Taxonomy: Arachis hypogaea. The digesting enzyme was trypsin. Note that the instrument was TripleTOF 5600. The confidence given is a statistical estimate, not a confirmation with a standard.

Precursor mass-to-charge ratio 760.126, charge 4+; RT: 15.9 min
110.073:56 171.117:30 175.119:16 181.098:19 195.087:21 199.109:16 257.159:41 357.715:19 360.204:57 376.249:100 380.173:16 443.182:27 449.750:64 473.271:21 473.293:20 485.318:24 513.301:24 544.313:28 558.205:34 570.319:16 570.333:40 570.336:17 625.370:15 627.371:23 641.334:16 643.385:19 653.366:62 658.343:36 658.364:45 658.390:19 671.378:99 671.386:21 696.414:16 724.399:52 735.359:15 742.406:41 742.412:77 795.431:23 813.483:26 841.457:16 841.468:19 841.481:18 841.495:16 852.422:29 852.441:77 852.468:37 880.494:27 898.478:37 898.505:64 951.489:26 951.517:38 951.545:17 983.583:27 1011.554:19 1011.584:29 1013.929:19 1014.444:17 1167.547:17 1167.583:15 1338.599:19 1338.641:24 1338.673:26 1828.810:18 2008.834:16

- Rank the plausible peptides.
  [iTRAQ8plex]-AHGTAVGLPTEDDMGNSEVGHNALGAGR (high, 99%)

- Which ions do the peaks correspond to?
  376.25 b1 | 671.38 b4 | 742.41 b5 | 852.44 y9 | 449.75 b7²⁺ | 898.51 b7 | 653.37 b4-H2O | 360.20 y4 | 110.07 imm H | 724.40 b5-H2O | 658.36 y7 | 257.16 b2²⁺ | 570.33 b3 | 951.52 y10 | 558.21 internal-PTEDD | 1011.58 b8 | 544.31 y6 | 880.49 b7-H2O | 813.48 a6 | 513.30 b2 | 1338.64 y14 | 485.32 a2 | 795.43 y8 | 195.09 internal-HG | 643.39 a4 | 1013.93 y20²⁺ | 181.10 internal-PT-H2O | 1828.81 y18 | 841.48 b6 | 199.11 internal-PT | 175.12 y1 | 641.33 y7-NH3 | 735.36 y15²⁺ | 1167.58 y12

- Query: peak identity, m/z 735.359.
  At m/z 735.359: y15²⁺, corresponding to the last 15 residues (MGNSEVGHNALGAGR), charge 2+.

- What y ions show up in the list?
  y1, y4, y6, y7, y8, y9, y10, y12, y14, y15, y18 and y20.

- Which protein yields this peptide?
  2,3-bisphosphoglycerate-independent phosphoglycerate mutase (Ahy_A04g018609, A0A445DE35), residues 66 to 93; the same sequence is also encoded elsewhere (other genes: 1).